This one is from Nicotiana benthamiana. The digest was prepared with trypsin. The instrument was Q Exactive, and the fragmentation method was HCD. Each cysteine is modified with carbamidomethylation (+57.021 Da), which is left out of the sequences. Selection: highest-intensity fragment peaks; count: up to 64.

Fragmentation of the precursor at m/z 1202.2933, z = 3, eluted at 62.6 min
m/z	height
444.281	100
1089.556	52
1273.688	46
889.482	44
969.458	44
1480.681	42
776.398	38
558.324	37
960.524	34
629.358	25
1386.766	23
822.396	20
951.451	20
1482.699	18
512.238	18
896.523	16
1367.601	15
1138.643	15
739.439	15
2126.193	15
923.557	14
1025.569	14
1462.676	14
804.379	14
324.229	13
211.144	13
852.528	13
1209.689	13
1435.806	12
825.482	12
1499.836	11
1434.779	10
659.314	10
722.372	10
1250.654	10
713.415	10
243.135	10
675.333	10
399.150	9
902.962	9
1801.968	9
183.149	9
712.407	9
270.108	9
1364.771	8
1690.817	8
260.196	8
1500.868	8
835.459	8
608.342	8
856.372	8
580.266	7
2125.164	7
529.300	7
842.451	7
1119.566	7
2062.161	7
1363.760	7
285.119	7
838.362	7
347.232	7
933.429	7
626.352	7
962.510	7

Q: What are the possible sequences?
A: ELLSSYEFPGDEIPIISGSALLALEALM(+15.99)ANPSIK
Match confidence: 99%

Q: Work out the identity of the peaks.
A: 183.15 internal IP-CO, 211.14 internal IP, 243.14 b2, 260.20 y2, 270.11 internal PGD, 324.23 internal IPI, 347.23 y3, 399.15 internal PGDE, 444.28 y4, 512.24 internal PGDEI, 558.32 y5, 629.36 y6, 675.33 b6-H2O, 776.40 y7, 804.38 b7-H2O, 822.40 b7, 825.48 y8-CH4SO, 889.48 y8, 896.52 y9-CH4SO, 951.45 b8-H2O, 960.52 y9, 969.46 b8, 1025.57 y10-CH4SO, 1089.56 y10, 1138.64 y11-CH4SO, 1209.69 y12-CH4SO, 1273.69 y12, 1367.60 b12, 1386.77 y13, 1462.68 b13-H2O, 1480.68 b13, 1499.84 y14, 1690.82 b15, 1801.97 y18, 2125.16 y21

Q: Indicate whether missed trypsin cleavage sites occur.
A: No site was missed.

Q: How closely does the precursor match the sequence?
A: Computed m/z 1202.2951, giving -1.5 ppm error.

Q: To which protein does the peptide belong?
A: Elongation factor TuB, chloroplastic (TUFB, Q43364, Nicotiana sylvestris), residues 232 to 265 (not unique: other genes encoding it, 1).

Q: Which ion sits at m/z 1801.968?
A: Peak at m/z 1801.968, assigned y18: the last 18 residues (SGSALLALEALMANPSIK), charge 1+.